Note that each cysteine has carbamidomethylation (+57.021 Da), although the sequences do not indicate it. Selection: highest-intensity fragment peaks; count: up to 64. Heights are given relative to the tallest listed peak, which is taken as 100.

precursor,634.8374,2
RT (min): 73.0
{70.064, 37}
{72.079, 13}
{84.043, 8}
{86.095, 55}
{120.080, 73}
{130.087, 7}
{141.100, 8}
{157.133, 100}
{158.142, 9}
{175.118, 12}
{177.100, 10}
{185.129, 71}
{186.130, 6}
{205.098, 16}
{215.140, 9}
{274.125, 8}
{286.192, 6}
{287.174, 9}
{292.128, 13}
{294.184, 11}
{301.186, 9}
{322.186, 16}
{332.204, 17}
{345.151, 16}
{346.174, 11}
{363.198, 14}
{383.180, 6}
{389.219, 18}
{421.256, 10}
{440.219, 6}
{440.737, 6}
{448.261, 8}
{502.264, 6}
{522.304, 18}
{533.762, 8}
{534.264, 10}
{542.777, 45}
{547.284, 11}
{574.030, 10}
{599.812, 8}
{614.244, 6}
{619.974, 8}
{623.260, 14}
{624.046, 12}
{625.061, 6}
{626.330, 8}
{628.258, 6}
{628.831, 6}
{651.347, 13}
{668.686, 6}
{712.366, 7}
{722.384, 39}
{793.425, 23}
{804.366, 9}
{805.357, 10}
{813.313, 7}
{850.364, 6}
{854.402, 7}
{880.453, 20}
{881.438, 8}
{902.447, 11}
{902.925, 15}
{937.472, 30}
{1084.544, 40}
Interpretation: AIFGSAAETVFR
Reliability: near certain
PTMs: none
Theoretical neutral mass: 1267.6561 Da
Bond coverage: 10 of 11
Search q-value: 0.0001
Source protein: Stress response protein (usp, I3R8Y2)
Protein positions: 108-119
Species: Haloferax mediterranei
Residues whose order the peaks leave open: A1-I2
What each peak is: a2 = 157.13 | imm(F) = 120.08 | b2 = 185.13 | imm(L/I) = 86.10 | y10^2+ = 542.78 | y10 = 1084.54 | y6 = 722.38 | y9 = 937.47 | y7 = 793.43 | y8 = 880.45 | y4 = 522.30 | b4 = 389.22 | y2 = 322.19 | internal FG = 205.10 | imm(V) = 72.08 | internal FGS = 292.13 | y5 = 651.35 | y1 = 175.12 | b6 = 547.28 | y10-NH3^2+ = 534.26 | y3 = 421.26 | imm(E-H2O) = 84.04 | b2 iso1 = 186.13

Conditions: Sample: Haloferax mediterranei ATCC 33500. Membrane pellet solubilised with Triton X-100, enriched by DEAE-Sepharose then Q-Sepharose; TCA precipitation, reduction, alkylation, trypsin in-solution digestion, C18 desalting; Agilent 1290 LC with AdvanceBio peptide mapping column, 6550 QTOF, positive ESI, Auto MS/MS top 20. The proteins underwent trypsin digestion. Fragmentation was carried out by CID.